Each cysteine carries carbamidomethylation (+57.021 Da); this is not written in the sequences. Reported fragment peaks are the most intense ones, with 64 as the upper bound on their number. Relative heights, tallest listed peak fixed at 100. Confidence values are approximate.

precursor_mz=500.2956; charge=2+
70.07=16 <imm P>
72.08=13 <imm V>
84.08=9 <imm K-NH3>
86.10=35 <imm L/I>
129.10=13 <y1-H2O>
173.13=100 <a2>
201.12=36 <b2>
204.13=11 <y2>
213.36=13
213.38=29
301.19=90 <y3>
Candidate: SLTVVAQPGK
Confidence: highly likely
Precursor mass error: +0.6 ppm | Matched intensity: 89% | Cleavages seen: 3 of 9 | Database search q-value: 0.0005

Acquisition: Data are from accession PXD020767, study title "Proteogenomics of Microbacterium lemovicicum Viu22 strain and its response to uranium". This sample is of Microbacterium sp. LEw-1055 origin. The sample: strain: Viu22. Proteolytic enzyme: trypsin. Measured on Q Exactive HF.